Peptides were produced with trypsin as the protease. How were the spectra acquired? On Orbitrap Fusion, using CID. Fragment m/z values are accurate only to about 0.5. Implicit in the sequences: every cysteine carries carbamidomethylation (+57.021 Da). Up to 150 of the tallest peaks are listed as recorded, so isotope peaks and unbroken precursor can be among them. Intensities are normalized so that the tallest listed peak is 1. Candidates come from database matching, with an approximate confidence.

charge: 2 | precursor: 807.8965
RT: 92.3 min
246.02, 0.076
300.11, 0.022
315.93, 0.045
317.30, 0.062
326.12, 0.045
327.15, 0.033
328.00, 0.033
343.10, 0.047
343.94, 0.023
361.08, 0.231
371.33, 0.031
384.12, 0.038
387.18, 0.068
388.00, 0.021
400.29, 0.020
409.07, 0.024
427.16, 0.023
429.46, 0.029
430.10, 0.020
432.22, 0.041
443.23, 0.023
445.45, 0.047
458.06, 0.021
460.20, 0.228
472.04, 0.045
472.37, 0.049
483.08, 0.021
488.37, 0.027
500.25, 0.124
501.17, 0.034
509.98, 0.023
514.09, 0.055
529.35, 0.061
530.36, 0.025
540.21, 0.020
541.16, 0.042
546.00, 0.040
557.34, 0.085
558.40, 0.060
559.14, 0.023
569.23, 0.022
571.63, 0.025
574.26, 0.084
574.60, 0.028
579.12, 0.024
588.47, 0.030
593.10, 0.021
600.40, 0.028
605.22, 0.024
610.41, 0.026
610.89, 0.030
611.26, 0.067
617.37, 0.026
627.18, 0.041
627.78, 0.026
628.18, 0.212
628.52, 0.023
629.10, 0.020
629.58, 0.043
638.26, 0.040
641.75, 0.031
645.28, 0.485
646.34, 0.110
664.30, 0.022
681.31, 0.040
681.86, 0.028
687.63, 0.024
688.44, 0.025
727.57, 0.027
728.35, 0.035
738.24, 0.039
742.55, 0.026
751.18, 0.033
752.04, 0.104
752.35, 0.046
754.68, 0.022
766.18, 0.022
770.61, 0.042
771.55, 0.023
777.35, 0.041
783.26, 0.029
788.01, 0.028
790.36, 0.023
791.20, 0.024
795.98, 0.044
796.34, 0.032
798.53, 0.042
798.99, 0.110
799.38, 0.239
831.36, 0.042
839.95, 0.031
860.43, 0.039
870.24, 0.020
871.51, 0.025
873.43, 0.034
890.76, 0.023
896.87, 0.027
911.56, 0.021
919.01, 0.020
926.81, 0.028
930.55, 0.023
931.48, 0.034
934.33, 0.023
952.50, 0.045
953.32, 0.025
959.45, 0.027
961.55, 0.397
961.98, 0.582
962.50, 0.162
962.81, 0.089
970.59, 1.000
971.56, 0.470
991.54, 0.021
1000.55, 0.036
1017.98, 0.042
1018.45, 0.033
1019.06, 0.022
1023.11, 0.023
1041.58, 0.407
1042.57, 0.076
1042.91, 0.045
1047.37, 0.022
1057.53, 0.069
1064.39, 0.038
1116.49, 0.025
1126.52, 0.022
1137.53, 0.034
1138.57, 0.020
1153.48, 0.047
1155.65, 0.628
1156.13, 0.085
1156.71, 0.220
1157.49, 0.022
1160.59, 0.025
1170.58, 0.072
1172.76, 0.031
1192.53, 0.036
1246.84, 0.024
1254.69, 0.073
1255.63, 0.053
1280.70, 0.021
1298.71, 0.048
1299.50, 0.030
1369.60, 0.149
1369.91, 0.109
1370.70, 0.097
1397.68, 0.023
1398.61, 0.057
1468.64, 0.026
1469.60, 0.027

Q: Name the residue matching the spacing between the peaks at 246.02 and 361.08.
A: It works out to 115.06, which fits aspartate (D) (residue mass 115.03).

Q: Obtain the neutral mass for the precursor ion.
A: 1613.778 Da; that is (m/z − 1.00728) times 2.

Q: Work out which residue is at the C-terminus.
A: K (lysine).

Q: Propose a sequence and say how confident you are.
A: NMDVNAPWELQVAK - 99%

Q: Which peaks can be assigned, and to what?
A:
y(3) +VAK: 317.30
y(5) +LQ: 558.40
y(7) +WE: 873.43
y(8) +P: 970.59
y(9) +A: 1041.58
y(10) +N: 1155.65
y(11) +V: 1254.69
y(12) +D: 1369.91
b(2) +NM: 246.02
b(3) +D: 361.08
b(4) +V: 460.20
b(5) +N: 574.26
b(6) +A: 645.28
b(9) +PWE: 1057.53
b(10) +L: 1170.58
b(12) +QV: 1397.68
b(13) +A: 1468.64
y(8)-H2O: 952.50
b(3)-H2O: 343.10
b(4)-NH3: 443.23
b(5)-NH3: 557.34
b(6)-H2O: 627.18
b(10)-NH3: 1153.48
a(4): 432.22
a(6): 617.37
b(6)-NH3 or y(11)^2: 628.18
p-H2O^2: 798.99
b(6)+i: 646.34
y(8)-H2O+i: 953.32
y(8)+i: 971.56
y(9)+i: 1042.57
y(11)+i: 1255.63
b(13)+i: 1469.60

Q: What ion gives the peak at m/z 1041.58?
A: mz=1041.58; ion=y(9); description=the last 9 residues (APWELQVAK), charge 1+

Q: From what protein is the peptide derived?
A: RNA helicase (AB1Y20_014677, A0AB34IDK0), residues 193 to 206.

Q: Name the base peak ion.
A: The peak at m/z 970.59 is the ion y(8), which here means the last 8 residues (PWELQVAK), charge 1+.

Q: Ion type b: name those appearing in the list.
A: b2, b3, b4, b5, b6, b9, b10, b12 and b13.